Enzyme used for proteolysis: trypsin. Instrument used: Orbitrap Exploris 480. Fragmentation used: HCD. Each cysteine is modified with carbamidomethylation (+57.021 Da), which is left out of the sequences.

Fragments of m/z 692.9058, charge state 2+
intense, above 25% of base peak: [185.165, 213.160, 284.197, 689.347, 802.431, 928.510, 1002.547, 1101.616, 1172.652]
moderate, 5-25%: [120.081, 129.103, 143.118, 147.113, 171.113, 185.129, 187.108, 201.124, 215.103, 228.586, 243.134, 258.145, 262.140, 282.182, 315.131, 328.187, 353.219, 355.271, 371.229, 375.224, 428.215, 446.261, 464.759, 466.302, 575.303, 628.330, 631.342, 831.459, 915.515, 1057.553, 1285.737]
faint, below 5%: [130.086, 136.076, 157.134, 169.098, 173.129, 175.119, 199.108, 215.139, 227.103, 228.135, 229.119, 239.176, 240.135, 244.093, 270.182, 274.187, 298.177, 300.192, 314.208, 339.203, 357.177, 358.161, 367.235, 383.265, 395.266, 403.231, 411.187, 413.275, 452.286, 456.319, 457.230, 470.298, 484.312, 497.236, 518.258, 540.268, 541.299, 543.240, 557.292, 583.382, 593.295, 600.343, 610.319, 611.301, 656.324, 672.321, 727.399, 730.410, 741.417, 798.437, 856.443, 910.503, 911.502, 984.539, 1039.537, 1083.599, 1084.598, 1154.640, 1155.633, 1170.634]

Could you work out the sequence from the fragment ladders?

The uncharged mass of the precursor at m/z 692.9058 (2+) is 1383.797 Da.

Take water plus a proton (19.018) as the start and read the y series from the C-terminus:
y1 147.113: +128.095 = K
y2 262.140: +115.027 = D
y3 375.224: +113.084 = L/I
y4 446.261: +71.037 = A
y5 575.303: +129.042 = E
y6 689.347: +114.044 = N
y7 802.431: +113.084 = L/I
y8 915.515: +113.084 = L/I
y9 1002.547: +87.032 = S
y10 1101.616: +99.069 = V
y11 1172.652: +71.036 = A
y12 1285.737: +113.085 = L/I
From the last y ion to the whole peptide (MH+): 99.07 = V

For the b series, read from the N-terminus and start from a proton (1.007):
b2 213.160: +212.153 = a gap, perhaps L/I + V
b3 284.197: +71.037 = A
b4 383.265: +99.068 = V
b5 470.298: +87.033 = S
b6 583.382: +113.084 = L/I

So the match is VLAVSLINEALDK, and its mass works out to 1383.797 Da. The steps do not tell L from I, so the letters chosen there are not shown by the ladders.

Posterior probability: 99%
Peak assignments: y1-H2O (129.103); y1-NH3 (130.086); int. AV-CO (143.118); y1 (147.113); int. LA-CO (157.134); int. VS-H2O (169.098); int. AV (171.113); int. SL-CO (173.129); int. LA (185.129); a2 (185.165); int. VS (187.108); int. SL (201.124); b2 (213.160); int. IN (228.135); int. LD (229.119); int. AVS-H2O (240.135); int. NE (244.093); int. AVS (258.145); y2 (262.140); int. VSL-H2O (282.182); b3 (284.197); int. VSL (300.192); int. SLI (314.208); int. NEA (315.131); a4 (355.271); int. INE (357.177); int. LAVS (371.229); y3 (375.224); b4 (383.265); int. VSLI (413.275); int. INEA (428.215); y4 (446.261); b5-H2O (452.286); b5 (470.298); y5-H2O (557.292); y5 (575.303); b6 (583.382); y6-NH3 (672.321); y6 (689.347); y7 (802.431); y8 (915.515); y9-H2O (984.539); y9 (1002.547); y10-H2O (1083.599); y10-NH3 (1084.598); y10 (1101.616); y11-H2O (1154.640); y11-NH3 (1155.633); y11 (1172.652); y12 (1285.737)